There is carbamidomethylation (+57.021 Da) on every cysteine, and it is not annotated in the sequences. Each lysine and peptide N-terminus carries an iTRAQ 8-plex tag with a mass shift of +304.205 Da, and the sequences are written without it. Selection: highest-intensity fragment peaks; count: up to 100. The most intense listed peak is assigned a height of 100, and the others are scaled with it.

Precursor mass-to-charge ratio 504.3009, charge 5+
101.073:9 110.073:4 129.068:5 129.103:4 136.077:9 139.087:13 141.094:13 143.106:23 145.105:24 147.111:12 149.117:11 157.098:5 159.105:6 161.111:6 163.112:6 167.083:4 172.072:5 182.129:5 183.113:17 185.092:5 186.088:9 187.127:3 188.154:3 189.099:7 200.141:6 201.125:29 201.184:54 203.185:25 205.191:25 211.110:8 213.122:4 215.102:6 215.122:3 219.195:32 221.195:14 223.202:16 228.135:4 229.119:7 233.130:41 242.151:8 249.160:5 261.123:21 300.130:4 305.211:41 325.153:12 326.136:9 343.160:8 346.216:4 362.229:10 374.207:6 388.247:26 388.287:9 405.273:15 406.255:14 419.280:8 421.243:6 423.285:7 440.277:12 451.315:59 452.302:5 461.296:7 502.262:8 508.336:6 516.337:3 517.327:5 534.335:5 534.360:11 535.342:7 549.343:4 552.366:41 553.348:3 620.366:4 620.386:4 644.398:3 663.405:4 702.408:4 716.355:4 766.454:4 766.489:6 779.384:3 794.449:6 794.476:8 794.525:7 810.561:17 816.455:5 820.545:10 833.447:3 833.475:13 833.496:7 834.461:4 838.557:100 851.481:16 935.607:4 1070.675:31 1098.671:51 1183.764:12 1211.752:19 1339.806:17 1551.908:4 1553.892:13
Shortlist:
1) TKPYIQVDIGGGQTK (99%)
Chemical formula: C92[13C]21H189N28[15N]3O32 | Cleavages seen: 10 of 14 | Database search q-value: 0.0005 | Observed mass: 2516.468 Da | Order taken from the database: V7-D8, G10-Q13
Peak annotations:
| m/z | ion |
|---|---|
| 136.08 | imm(Y) |
| 172.07 | GGG internal |
| 228.14 | IGG internal |
| 300.13 | GGGQ internal |
| 305.21 | tag ion |
| 343.16 | QVD internal |
| 374.21 | PYI internal |
| 406.26 | b(1) |
| 451.32 | y(1) |
| 502.26 | PYIQ internal |
| 534.36 | y(2)-H2O |
| 535.34 | y(2)-NH3 |
| 552.37 | y(2) |
| 716.36 | PYIQVD internal |
| 810.56 | a(2) |
| 820.55 | b(2)-H2O |
| 833.48 | y(6)-H2O |
| 834.46 | y(6)-NH3 |
| 838.56 | b(2) |
| 851.48 | y(6) |
| 935.61 | b(3) |
| 1070.68 | a(4) |
| 1098.67 | b(4) |
| 1183.76 | a(5) |
| 1211.75 | b(5) |
| 1339.81 | b(6) |
| 1553.89 | b(8) |

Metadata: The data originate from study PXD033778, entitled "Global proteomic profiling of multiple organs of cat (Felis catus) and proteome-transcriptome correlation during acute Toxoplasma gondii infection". The sample was sourced from Felis catus. The sample: time: 7 days post-infection. Enzymatic digestion was performed using trypsin. MS instrument: TripleTOF 5600.